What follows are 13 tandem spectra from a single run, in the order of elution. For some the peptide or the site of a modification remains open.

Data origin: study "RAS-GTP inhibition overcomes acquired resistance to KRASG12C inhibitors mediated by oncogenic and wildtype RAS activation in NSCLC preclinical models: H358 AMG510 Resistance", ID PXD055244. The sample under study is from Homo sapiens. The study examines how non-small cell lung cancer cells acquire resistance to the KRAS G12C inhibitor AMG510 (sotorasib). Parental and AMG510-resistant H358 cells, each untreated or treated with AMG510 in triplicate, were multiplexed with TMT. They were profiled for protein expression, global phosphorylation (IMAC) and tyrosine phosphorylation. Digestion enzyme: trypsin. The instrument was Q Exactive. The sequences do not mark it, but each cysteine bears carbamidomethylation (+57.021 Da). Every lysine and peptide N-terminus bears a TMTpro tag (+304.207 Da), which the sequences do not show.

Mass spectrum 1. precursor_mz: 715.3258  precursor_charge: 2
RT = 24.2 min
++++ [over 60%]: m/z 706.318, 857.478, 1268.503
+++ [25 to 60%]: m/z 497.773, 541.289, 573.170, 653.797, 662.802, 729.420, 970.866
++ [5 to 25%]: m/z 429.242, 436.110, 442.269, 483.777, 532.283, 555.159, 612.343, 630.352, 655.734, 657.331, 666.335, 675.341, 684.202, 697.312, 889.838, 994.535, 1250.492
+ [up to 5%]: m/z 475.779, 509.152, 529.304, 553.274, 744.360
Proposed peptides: {"HSTVQHSY(ph)S": "99%"}
PTMs: phosphorylation on Y8
Cleavages seen: 8 of 8
Assignments:
  436.110 y3
  573.170 y4
  442.269 b1
  529.304 b2
  630.352 b3
  729.420 b4
  857.478 b5
  429.242 b5++
  994.535 b6
  497.773 b6++
  541.289 b7++
  662.802 b8++
  555.159 y4-H2O
  684.202 y5-NH3
  612.343 b3-H2O
  532.283 b7-H2O++
  653.797 b8-H2O++
  666.335 parent-H3PO4++
  706.318 parent-H2O++

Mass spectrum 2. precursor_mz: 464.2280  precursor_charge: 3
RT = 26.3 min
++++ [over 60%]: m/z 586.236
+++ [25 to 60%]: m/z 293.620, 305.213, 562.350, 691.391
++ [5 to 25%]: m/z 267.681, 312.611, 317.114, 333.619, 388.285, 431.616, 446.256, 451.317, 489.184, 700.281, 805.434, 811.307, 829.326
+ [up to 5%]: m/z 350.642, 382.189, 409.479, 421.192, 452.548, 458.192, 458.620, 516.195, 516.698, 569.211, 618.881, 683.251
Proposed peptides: {"VSEANPS(ph)FR": "80%", "VSAENPS(ph)FR": "10%"}
Assignments (best match):
  489.184 y3
  586.236 y4
  293.620 y4++
  700.281 y5
  350.642 y5++
  691.391 b4
  805.434 b5
  569.211 y4-NH3
  683.251 y5-NH3
  305.213 whole tag

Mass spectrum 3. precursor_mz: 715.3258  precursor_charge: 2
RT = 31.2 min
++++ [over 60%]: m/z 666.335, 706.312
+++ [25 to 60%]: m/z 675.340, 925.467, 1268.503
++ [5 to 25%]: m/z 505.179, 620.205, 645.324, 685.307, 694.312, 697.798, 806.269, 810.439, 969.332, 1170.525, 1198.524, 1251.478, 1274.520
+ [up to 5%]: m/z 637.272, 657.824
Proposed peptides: {"RYGEDY(ph)SR": "99%"}
PTMs: phosphorylation on Y6
Cleavages seen: 4 of 7
Assignments:
  505.179 y3
  620.205 y4
  806.269 y6
  969.332 y7
  810.439 b4
  925.467 b5
  666.335 parent-H3PO4++
  706.312 parent-H2O++

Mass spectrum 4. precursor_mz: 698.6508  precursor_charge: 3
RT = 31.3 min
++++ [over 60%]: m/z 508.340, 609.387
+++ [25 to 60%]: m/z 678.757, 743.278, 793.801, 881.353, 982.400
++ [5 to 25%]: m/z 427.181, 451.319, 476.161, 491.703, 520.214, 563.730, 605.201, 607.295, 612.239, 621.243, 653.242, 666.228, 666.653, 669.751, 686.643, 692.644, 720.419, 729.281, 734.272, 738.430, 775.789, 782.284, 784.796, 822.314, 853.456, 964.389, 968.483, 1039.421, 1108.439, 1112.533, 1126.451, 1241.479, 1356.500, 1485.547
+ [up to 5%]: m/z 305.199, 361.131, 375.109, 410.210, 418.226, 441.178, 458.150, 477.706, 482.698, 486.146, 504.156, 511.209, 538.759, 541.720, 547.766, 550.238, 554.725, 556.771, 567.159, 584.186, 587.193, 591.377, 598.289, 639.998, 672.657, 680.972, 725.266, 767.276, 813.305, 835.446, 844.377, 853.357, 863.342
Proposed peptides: {"MEAET(ph)GSS(ph)VETGK": "45%", "MEAET(ph)GS(ph)SVETGK": "40%", "MEAETGS(ph)S(ph)VETGK": "5%"}
Assignments (best match):
  451.319 y1
  508.340 y2
  609.387 y3
  305.199 y3++
  738.430 y4
  1356.500 b9
  1485.547 b10
  591.377 y3-H2O
  720.419 y4-H2O
  692.644 parent-H2O+++

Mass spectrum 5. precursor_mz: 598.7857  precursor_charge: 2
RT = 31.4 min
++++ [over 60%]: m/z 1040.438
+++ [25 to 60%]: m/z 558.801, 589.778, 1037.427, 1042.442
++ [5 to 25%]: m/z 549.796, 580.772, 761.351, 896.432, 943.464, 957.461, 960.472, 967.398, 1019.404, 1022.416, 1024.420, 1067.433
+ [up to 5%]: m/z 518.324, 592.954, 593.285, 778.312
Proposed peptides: {"NVY(ph)SSSR": "95%"}
PTMs: phosphorylation on Y3
Cleavages seen: 3 of 6
Assignments:
  778.312 y6
  518.324 b2
  761.351 b3
  549.796 parent-H3PO4++
  589.778 parent-H2O++

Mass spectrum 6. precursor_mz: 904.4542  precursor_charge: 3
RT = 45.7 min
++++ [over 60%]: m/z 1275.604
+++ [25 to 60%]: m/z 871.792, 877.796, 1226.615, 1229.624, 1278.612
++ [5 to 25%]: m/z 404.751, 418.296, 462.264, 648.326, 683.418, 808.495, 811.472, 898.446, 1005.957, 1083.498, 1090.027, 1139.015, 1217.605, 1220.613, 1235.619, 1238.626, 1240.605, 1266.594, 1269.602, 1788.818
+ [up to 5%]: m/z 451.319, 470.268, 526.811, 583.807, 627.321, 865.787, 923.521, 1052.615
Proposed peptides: {"LQHQQLY(ph)YSQDDSNRK": "90%", "LQHQQLYY(ph)SQDDSNRK": "10%"}
PTMs: phosphorylation on Y7
Cleavages seen: 12 of 15
Assignments (best match):
  451.319 y1
  808.495 y4
  404.751 y4++
  923.521 y5
  462.264 y5++
  583.807 y7++
  627.321 y8++
  1083.498 y14++
  418.296 b1
  683.418 b3
  811.472 b4
  470.268 b5++
  1052.615 b6
  526.811 b6++
  648.326 b7++
  1788.818 b11
  1235.619 y8-H2O
  1005.957 y13-H2O++
  1139.015 y15-NH3++
  1278.612 b7-NH3
  871.792 parent-H3PO4+++
  898.446 parent-H2O+++

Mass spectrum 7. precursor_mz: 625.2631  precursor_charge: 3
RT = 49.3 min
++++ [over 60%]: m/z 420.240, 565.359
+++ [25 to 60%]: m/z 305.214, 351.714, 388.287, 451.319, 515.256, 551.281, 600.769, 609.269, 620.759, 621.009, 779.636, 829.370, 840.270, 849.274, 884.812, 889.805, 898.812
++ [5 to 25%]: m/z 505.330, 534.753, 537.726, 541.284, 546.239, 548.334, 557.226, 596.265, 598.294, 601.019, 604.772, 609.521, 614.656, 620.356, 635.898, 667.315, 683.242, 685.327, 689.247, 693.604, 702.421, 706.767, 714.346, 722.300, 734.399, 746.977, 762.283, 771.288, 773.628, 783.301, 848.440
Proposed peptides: {"SLDNNY(ph)ST(ph)PNER": "80%", "SLDNNY(ph)S(ph)TPNER": "10%"}
Assignments (best match):
  515.256 y4
  783.301 y6
  505.330 b2
  620.356 b3
  734.399 b4
  848.440 b5
  598.294 y5-H3PO4
  685.327 y6-H3PO4
  305.214 whole tag

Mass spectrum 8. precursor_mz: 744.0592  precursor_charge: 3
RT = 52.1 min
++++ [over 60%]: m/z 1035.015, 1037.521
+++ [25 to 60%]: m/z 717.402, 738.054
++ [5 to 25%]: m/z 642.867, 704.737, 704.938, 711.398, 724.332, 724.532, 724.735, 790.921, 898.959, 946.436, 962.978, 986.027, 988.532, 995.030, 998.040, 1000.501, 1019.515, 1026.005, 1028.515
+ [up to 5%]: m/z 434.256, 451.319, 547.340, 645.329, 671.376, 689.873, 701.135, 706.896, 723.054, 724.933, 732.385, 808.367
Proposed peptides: {"ESETTKGAY(ph)SLSIR": "98%"}
PTMs: phosphorylation on Y9
Cleavages seen: 6 of 13
Assignments:
  946.436 y8
  689.873 y9++
  790.921 y11++
  898.959 y13++
  434.256 b1
  642.867 b6++
  671.376 b7++
  706.896 b8++
  962.978 b12-H2O++
  1019.515 b13-H2O++
  711.398 parent-H3PO4+++
  738.054 parent-H2O+++

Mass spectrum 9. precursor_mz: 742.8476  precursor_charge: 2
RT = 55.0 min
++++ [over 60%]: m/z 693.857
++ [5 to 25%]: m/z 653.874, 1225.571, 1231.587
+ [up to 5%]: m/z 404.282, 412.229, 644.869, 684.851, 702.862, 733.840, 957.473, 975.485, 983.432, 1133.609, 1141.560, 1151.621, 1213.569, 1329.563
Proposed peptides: {"VIY(ph)SQPS(ph)AR": "85%"}
PTMs: phosphorylation on Y3 and phosphorylation on S7
Cleavages seen: 2 of 8
Assignments:
  404.282 b1
  975.485 b5
  412.229 y4-H3PO4
  983.432 y8-H3PO4
  957.473 b5-H2O
  1141.560 b7-H3PO4
  693.857 parent-H3PO4++
  733.840 parent-H2O++

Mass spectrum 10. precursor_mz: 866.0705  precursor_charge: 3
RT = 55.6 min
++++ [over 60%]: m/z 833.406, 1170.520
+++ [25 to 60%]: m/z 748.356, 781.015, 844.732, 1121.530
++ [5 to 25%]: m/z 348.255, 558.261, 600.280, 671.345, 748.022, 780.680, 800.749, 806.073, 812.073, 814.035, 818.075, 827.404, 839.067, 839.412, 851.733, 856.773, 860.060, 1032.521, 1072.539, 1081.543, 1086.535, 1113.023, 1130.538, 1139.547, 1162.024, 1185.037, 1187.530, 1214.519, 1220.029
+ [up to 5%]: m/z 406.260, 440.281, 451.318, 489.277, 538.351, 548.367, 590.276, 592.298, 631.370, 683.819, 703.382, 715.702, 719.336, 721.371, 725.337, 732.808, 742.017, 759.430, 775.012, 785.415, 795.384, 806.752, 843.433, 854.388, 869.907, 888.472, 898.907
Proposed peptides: {"TPQQEETTYY(ph)QTALPGNDR": "75%", "TPQQEETTY(ph)YQTALPGNDR": "5%"}
Assignments (best match):
  558.261 y5
  671.345 y6
  843.433 y8
  1214.519 y10
  406.260 b1
  631.370 b3
  759.430 b4
  888.472 b5
  833.406 parent-H3PO4+++
  860.060 parent-H2O+++

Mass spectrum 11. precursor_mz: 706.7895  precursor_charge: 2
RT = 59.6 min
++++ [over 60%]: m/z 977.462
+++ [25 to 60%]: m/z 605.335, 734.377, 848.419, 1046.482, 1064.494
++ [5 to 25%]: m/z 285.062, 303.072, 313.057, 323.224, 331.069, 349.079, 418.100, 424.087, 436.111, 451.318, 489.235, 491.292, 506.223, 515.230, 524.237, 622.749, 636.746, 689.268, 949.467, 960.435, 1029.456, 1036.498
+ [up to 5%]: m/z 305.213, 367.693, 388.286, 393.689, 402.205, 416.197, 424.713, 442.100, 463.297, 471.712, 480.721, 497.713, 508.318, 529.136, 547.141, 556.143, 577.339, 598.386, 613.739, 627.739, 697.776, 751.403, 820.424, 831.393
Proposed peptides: {"WNENESY(ph)S": "99%"}
PTMs: phosphorylation on Y7
Cleavages seen: 6 of 7
Assignments:
  349.079 y2
  436.111 y3
  491.292 b1
  605.335 b2
  734.377 b3
  848.419 b4
  977.462 b5
  1064.494 b6
  331.069 y2-H2O
  418.100 y3-H2O
  547.141 y4-H2O
  831.393 b4-NH3
  960.435 b5-NH3
  1046.482 b6-H2O
  463.297 a1
  577.339 a2
  820.424 a4
  949.467 a5
  1036.498 a6
  697.776 parent-H2O++
  305.213 whole tag

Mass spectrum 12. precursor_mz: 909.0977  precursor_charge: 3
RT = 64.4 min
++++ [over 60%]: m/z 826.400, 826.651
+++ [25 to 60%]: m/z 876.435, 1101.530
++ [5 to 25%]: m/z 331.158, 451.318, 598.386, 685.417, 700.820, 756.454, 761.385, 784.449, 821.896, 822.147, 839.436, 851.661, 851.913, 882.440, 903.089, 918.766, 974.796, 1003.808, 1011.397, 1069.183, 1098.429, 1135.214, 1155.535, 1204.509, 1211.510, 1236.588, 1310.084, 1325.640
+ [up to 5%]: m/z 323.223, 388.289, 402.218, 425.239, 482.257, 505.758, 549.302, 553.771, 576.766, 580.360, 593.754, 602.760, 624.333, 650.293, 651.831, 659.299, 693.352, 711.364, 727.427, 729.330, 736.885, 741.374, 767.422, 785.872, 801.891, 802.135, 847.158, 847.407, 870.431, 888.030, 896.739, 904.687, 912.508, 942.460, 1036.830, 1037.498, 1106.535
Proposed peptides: {"RSDS(ph)ASSEPVGIY(ph)QGFEK": "45%", "RS(ph)DSASSEPVGIY(ph)QGFEK": "30%", "RSDSAS(ph)SEPVGIY(ph)QGFEK": "10%", "RSDSASS(ph)EPVGIY(ph)QGFEK": "10%"}
Assignments (best match):
  451.318 y1
  580.360 y2
  727.427 y3
  784.449 y4
  912.508 y5
  1155.535 y6
  1325.640 y8
  761.385 y10++
  1204.509 b8
  602.760 b8++
  700.820 b10++
  729.330 b11++
  785.872 b12++
  767.422 y4-NH3
  402.218 b5-H3PO4++
  1106.535 b8-H3PO4
  553.771 b8-H3PO4++
  593.754 b8-H2O++
  651.831 b10-H3PO4++
  736.885 b12-H3PO4++
  876.435 parent-H3PO4+++
  903.089 parent-H2O+++

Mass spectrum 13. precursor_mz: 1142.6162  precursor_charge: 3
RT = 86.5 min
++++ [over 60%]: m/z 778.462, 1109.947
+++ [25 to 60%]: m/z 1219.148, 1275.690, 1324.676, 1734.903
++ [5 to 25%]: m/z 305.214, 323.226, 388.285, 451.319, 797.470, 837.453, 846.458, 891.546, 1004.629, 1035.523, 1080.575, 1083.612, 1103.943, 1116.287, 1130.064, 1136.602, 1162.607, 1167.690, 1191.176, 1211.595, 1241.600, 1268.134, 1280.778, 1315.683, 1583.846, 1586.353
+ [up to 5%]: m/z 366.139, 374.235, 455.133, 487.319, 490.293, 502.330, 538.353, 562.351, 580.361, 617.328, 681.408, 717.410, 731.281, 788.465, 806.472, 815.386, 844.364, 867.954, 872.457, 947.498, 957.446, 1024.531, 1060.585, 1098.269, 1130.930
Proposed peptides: {"S(ph)LTETELTKPNY(ph)LYLLPTEK": "80%", "SLT(ph)ETELTKPNY(ph)LYLLPTEK": "5%"}
Assignments (best match):
  451.319 y1
  580.361 y2
  681.408 y3
  778.462 y4
  891.546 y5
  1004.629 y6
  1167.690 y7
  1280.778 y8
  1734.903 y11
  867.954 y11++
  1191.176 y14++
  815.386 b4
  846.458 b9++
  1130.064 b13++
  1211.595 b14++
  1268.134 b15++
  1324.676 b16++
  562.351 y2-H2O
  487.319 b2-H3PO4
  717.410 b4-H3PO4
  947.498 b6-H3PO4
  1060.585 b7-H3PO4
  1241.600 b8-H2O
  797.470 b9-H3PO4++
  837.453 b9-H2O++
  1024.531 b12-H3PO4++
  1162.607 b14-H3PO4++
  1219.148 b15-H3PO4++
  1275.690 b16-H3PO4++
  1315.683 b16-H2O++
  1109.947 parent-H3PO4+++
  1136.602 parent-H2O+++
  455.133 internal PNY(ph)
  731.281 internal PNY(ph)LY
  844.364 internal PNY(ph)LYL
  305.214 whole tag